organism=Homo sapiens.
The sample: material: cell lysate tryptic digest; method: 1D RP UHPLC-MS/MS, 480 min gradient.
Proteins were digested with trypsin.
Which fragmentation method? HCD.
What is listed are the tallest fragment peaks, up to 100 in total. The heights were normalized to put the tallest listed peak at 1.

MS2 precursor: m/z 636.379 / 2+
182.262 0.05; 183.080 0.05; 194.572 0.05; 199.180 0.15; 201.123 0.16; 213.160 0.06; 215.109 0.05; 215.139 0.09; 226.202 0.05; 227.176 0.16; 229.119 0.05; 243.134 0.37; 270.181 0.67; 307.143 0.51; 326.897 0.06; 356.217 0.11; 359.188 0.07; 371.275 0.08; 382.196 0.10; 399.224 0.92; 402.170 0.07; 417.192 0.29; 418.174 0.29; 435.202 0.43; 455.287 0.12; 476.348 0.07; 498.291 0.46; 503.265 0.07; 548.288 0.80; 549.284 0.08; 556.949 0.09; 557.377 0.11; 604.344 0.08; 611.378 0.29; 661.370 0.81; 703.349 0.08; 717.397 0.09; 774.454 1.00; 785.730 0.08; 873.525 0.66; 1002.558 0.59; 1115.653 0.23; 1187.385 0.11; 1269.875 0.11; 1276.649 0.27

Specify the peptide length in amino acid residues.
10 residues in total.

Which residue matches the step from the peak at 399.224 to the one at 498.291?
Spacing 99.067 -> valine (V), residue mass 99.068.

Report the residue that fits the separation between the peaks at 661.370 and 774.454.
Observed 113.084, residue mass 113.084, matched to leucine or isoleucine (L/I).

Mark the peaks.
307.143 y2, 435.202 y3, 548.288 y4, 661.370 y5, 774.454 y6, 873.525 y7, 1002.558 y8, 1115.653 y9, 270.181 b2, 399.224 b3, 498.291 b4, 611.378 b5, 417.192 y3-H2O, 418.174 y3-NH3, 199.180 int II-CO, 201.123 int EV-CO, 213.160 int VI, 215.139 int LE-CO, 227.176 int II, 229.119 int EV, 243.134 int LE, 455.287 int LEVI

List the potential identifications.
[+43.0058]-LLEVIILQC[+57.0215]K [0.99]

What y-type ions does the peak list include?
y2, y3, y4, y5, y6, y7, y8 and y9.

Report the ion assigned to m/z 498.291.
The signal at m/z 498.291 corresponds to b4, namely the first 4 residues (LLEV), charge 1+.

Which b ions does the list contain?
b2, b3, b4 and b5.